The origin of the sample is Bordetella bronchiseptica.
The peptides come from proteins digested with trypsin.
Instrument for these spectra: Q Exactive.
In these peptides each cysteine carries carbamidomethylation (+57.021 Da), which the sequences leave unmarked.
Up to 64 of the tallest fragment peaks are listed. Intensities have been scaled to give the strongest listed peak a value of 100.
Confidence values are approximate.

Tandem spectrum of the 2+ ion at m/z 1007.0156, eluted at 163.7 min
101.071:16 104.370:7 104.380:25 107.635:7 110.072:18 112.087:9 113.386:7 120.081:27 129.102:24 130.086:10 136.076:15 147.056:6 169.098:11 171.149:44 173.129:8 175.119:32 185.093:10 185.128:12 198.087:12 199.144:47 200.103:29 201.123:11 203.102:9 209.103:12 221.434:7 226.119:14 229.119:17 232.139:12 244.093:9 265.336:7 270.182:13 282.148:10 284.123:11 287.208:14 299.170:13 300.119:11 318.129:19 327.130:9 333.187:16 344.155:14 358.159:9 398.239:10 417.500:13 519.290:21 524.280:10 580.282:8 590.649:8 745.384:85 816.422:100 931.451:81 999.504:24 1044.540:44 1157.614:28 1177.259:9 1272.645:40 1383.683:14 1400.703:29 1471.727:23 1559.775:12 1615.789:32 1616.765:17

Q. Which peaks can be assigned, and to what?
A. 175.12 y1 +R, 232.14 y2 +G, 333.19 y3 +T, 519.29 y5 +SV, 745.38 y7 +PE, 816.42 y8 +A, 931.45 y9 +D, 1044.54 y10 +I, 1157.61 y11 +L, 1272.65 y12 +D, 1400.70 y13 +Q, 1471.73 y14 +A, 1615.79 y16 +GS, 199.14 b2 +VV, 270.18 b3 +A, 398.24 b4 +Q, 1383.68 y13-NH3, 524.28 b6-H2O, 171.15 a2, 169.10 int. AP, 173.13 int. VT-CO, 200.10 int. AQ, 201.12 int. VT, 229.12 int. DL, 244.09 int. QD, 284.12 int. DAP, 299.17 int. VAQ, 344.16 int. AQGS, 101.07 Q immonium, 112.09 R-NH3 immonium

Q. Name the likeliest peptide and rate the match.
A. VVAQGSAQDLIDAPESVTGR
Estimated confidence: near certain, 99%
Next best: none

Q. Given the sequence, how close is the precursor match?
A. Theoretical m/z = 1007.0160, thus error = -0.4 ppm.